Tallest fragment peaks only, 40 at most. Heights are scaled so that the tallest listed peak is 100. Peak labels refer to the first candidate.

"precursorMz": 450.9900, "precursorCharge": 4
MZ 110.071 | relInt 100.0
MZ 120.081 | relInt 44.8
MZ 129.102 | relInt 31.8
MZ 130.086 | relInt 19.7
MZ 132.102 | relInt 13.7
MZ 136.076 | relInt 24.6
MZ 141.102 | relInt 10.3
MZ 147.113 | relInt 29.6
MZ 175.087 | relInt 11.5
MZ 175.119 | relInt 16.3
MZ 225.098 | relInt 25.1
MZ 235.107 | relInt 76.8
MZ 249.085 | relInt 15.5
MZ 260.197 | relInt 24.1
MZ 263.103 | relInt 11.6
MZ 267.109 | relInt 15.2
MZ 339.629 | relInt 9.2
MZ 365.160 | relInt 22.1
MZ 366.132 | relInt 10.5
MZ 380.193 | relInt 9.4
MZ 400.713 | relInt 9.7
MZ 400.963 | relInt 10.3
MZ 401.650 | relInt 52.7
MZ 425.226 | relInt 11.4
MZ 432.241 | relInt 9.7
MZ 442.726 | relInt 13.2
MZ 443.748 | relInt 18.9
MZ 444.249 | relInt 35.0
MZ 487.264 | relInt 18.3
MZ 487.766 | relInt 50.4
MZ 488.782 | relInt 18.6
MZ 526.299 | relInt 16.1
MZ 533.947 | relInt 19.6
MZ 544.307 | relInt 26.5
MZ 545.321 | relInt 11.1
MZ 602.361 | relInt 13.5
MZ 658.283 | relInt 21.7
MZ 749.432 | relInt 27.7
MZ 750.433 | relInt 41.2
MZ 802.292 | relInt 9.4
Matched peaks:
y1	147.113
y2	260.197
y4	526.299
y7++	432.241
y8++	488.782
y9++	545.321
y1-H2O	129.102
y1-NH3	130.086
int. EHI	380.193
imm H	110.071
imm Y	136.076
Peptide call: NPAYEHILSHLHEIK - 0.90
Theoretical neutral mass: 1799.9319 Da
Mass error: -0.5 ppm
Intensity explained: 31%
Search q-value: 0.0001
Source protein: carbonic anhydrase (CA14, A0AAA9SVP0)
Protein's organism: Bos taurus
Order taken from the database: N1-H6, S9-L11, H12-E13

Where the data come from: Organism(s): Bos taurus. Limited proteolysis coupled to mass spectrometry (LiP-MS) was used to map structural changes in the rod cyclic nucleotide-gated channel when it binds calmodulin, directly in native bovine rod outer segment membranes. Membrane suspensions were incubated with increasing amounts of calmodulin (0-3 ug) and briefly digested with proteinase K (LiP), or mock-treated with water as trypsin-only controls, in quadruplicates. Sample conditions: material: rod outer segment membranes. Proteolytic enzyme: trypsin. Data were collected with HCD fragmentation on Orbitrap Exploris 480.